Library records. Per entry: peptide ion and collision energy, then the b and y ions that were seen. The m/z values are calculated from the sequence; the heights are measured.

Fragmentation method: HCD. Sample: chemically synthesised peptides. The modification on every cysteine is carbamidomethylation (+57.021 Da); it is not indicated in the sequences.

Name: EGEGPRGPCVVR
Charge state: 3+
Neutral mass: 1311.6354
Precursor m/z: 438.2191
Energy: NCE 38
175.12, 58 [y1]
187.07, 25 [b2]
187.13, 1 [y3^2]
267.15, 1 [y4^2]
274.19, 31 [y2]
313.65, 1 [b6^2]
315.67, 6 [y5^2]
316.11, 1 [b3]
344.18, 1 [y6^2]
373.26, 41 [y3]
422.23, 15 [y7^2]
470.76, 57 [y8^2]
499.27, 100 [y9^2]
533.29, 30 [y4]
563.79, 10 [y10^2]
592.30, 15 [y11^2]
626.29, 1 [b6]
630.34, 14 [y5]
687.36, 34 [y6]
$$$$

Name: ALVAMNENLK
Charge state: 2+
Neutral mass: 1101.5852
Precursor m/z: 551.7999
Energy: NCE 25
147.11, 4 [y1]
185.13, 72 [b2]
260.20, 2 [y2]
284.20, 34 [b3]
309.17, 1 [y5^2]
355.23, 11 [b4]
374.24, 3 [y3]
374.69, 4 [y6^2]
410.21, 2 [y7^2]
459.74, 37 [y8^2]
486.27, 2 [b5]
503.28, 4 [y4]
516.28, 4 [y9^2]
617.33, 20 [y5]
729.36, 1 [b7]
748.37, 47 [y6]
819.40, 100 [y7]
843.40, 1 [b8]
918.47, 62 [y8]
956.49, 1 [b9]
1031.56, 1 [y9]
$$$$

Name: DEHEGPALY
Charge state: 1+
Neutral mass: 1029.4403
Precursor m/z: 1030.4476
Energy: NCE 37
182.08, 2 [y1]
245.08, 1 [b2]
295.17, 6 [y2]
382.14, 100 [b3]
463.26, 3 [y4]
511.18, 29 [b4]
520.28, 1 [y5]
568.20, 21 [b5]
665.25, 6 [b6]
736.29, 9 [b7]
786.38, 2 [y7]
849.37, 1 [b8]
$$$$

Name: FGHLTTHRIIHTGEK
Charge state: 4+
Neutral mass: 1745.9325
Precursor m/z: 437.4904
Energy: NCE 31
147.11, 100 [y1]
167.09, 16 [y3^2]
205.10, 18 [b2]
276.16, 7 [y2]
286.15, 10 [y5^2]
333.18, 22 [y3]
342.16, 38 [b3]
431.57, 28 [y11^3]
434.22, 87 [y4]
438.58, 21 [b11^3]
469.27, 23 [y12^3]
472.26, 20 [b12^3]
475.75, 22 [b8^2]
514.95, 47 [y13^3]
532.29, 14 [b9^2]
533.96, 48 [y14^3]
556.29, 16 [b5]
571.28, 21 [y5]
588.84, 21 [b10^2]
646.86, 44 [y11^2]
703.40, 37 [y12^2]
$$$$

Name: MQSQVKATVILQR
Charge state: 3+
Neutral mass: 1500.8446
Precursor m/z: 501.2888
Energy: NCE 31
175.12, 16 [y1]
260.11, 32 [b2]
265.18, 2 [y4^2]
303.18, 17 [y2]
347.14, 2 [b3]
416.26, 50 [y3]
437.73, 2 [b8^2]
464.80, 14 [y8^2]
529.35, 60 [y4]
574.27, 6 [b5]
621.88, 100 [y11^2]
628.41, 28 [y5]
685.91, 31 [y12^2]
729.46, 42 [y6]
773.40, 2 [b7]
800.50, 61 [y7]
874.45, 6 [b8]
928.59, 29 [y8]
973.51, 2 [b9]
1027.66, 13 [y9]
$$$$

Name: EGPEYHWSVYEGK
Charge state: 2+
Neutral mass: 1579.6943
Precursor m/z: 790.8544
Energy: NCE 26
147.11, 18 [y1]
204.13, 100 [y2]
284.12, 7 [b3]
333.18, 33 [y3]
413.17, 9 [b4]
496.24, 53 [y4]
576.23, 14 [b5]
584.77, 18 [y9^2]
595.31, 9 [y5]
682.34, 39 [y6]
697.82, 99 [y11^2]
713.29, 33 [b6]
726.33, 82 [y12^2]
868.42, 64 [y7]
899.37, 22 [b7]
986.40, 12 [b8]
1005.48, 79 [y8]
1085.47, 31 [b9]
1168.54, 35 [y9]
1248.53, 25 [b10]
1297.58, 10 [y10]
1377.57, 50 [b11]
1434.60, 14 [b12]
$$$$

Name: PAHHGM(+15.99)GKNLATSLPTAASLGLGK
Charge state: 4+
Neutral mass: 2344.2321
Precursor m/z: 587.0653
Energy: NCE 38
147.11, 80 [y1]
169.10, 27 [b2]
204.13, 82 [y2]
244.17, 10 [y5^2]
306.16, 43 [b3]
317.22, 34 [y3]
374.24, 100 [y4]
440.22, 15 [b13^3]
443.21, 29 [b4]
457.77, 76 [y10^2]
473.72, 21 [b9^2]
487.32, 40 [y5]
500.24, 13 [b5]
530.26, 20 [b10^2]
565.78, 40 [b11^2]
574.36, 70 [y6]
645.39, 77 [y7]
659.82, 39 [b13^2]
716.43, 87 [y8]
817.48, 72 [y9]
832.39, 17 [b8]
914.53, 87 [y10]
$$$$

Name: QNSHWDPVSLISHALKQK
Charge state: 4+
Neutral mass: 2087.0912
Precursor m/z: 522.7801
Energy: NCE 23
147.11, 3 [y1]
242.15, 1 [y6^3]
243.11, 3 [b2]
275.17, 1 [y2]
327.14, 1 [b5^2]
346.55, 1 [y9^3]
362.73, 1 [y6^2]
375.56, 5 [y10^3]
384.66, 17 [b6^2]
406.24, 3 [y7^2]
433.18, 4 [b7^2]
440.94, 23 [y12^3]
462.78, 8 [y8^2]
467.20, 3 [b4]
482.72, 5 [b8^2]
501.24, 1 [b13^3]
519.33, 6 [y9^2]
524.92, 1 [b14^3]
541.31, 4 [y14^3]
562.84, 100 [y10^2]
587.39, 3 [y5]
605.32, 2 [b16^3]
612.38, 8 [y11^2]
616.00, 8 [y16^3]
648.00, 2 [b17^3]
654.02, 8 [y17^3]
660.90, 46 [y12^2]
718.42, 7 [y13^2]
768.31, 4 [b6]
811.48, 4 [y7]
865.36, 2 [b7]
$$$$

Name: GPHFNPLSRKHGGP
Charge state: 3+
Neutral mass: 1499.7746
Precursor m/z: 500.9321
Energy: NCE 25
116.07, 19 [y1]
155.08, 11 [b2]
173.09, 7 [y2]
230.11, 6 [y3]
292.14, 26 [b3]
325.66, 5 [b6^2]
367.17, 12 [y4]
369.70, 2 [y7^2]
439.21, 5 [b4]
474.77, 15 [y9^2]
495.27, 73 [y5]
531.79, 27 [y10^2]
553.25, 6 [b5]
567.81, 16 [b10^2]
605.33, 100 [y11^2]
636.34, 6 [b11^2]
664.85, 10 [b12^2]
673.86, 76 [y12^2]
693.36, 20 [b13^2]
738.40, 8 [y7]
948.54, 3 [y9]
1062.58, 2 [y10]
$$$$

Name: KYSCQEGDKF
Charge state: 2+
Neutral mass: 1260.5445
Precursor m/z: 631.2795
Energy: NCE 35
166.09, 37 [y1]
292.17, 45 [b2]
294.18, 76 [y2]
334.15, 1 [b5^2]
362.17, 6 [y6^2]
379.20, 20 [b3]
409.21, 11 [y3]
442.18, 3 [y7^2]
466.23, 41 [y4]
484.69, 1 [b8^2]
539.23, 14 [b4]
548.74, 9 [b9^2]
567.23, 2 [y9^2]
595.27, 23 [y5]
667.29, 15 [b5]
723.33, 9 [y6]
796.33, 28 [b6]
853.35, 17 [b7]
883.36, 17 [y7]
968.38, 100 [b8]
970.39, 97 [y8]
1096.47, 10 [b9]
1133.46, 64 [y9]
$$$$

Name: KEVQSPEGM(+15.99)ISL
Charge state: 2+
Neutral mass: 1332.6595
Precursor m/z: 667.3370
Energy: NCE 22
132.10, 6 [y1]
219.13, 68 [y2]
258.14, 4 [b2]
332.22, 18 [y3]
357.21, 14 [b3]
479.25, 3 [y4]
485.27, 30 [b4]
501.73, 49 [b9^2]
536.27, 14 [y5]
558.27, 54 [b10^2]
572.30, 43 [b5]
601.79, 100 [b11^2]
762.37, 45 [y7]
798.40, 16 [b7]
849.40, 35 [y8]
855.42, 5 [b8]
977.46, 13 [y9]
1002.46, 67 [b9]
1076.53, 6 [y10]
1115.54, 80 [b10]
1202.57, 4 [b11]
$$$$

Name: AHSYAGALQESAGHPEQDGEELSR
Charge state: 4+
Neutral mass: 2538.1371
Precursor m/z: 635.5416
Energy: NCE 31
175.12, 17 [y1]
209.10, 12 [b2]
262.15, 6 [y2]
296.14, 5 [b3]
329.65, 7 [b7^2]
375.24, 5 [y3]
386.19, 5 [b8^2]
504.28, 12 [y4]
530.24, 4 [b5]
580.26, 12 [y10^2]
587.26, 24 [b6]
622.29, 4 [b13^2]
633.32, 5 [y5]
648.79, 7 [y11^2]
658.29, 100 [b7]
677.31, 10 [y12^2]
690.34, 27 [y6]
694.32, 3 [y20^3]
712.82, 11 [y13^2]
756.34, 31 [y14^2]
771.38, 26 [b8]
805.37, 13 [y7]
820.86, 36 [y15^2]
867.90, 7 [b17^2]
884.89, 12 [y16^2]
1159.52, 49 [y10]
$$$$

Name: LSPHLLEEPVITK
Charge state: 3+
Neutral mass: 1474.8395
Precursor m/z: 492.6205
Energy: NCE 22
147.11, 3 [y1]
201.12, 58 [b2]
248.16, 6 [y2]
274.66, 2 [b5^2]
279.19, 20 [y5^2]
331.21, 3 [b6^2]
343.71, 1 [y6^2]
361.24, 4 [y3]
395.73, 4 [b7^2]
408.23, 1 [y7^2]
435.24, 3 [b4]
460.25, 8 [b8^2]
460.31, 2 [y4]
464.77, 1 [y8^2]
508.77, 2 [b9^2]
521.31, 1 [y9^2]
548.32, 4 [b5]
557.37, 26 [y5]
589.84, 16 [y10^2]
614.85, 1 [b11^2]
638.37, 100 [y11^2]
661.40, 2 [b6]
665.37, 1 [b12^2]
681.89, 23 [y12^2]
686.41, 6 [y6]
790.45, 3 [b7]
815.45, 7 [y7]
919.49, 4 [b8]
928.53, 4 [y8]
1041.62, 3 [y9]
1115.61, 1 [b10]
1178.68, 1 [y10]
$$$$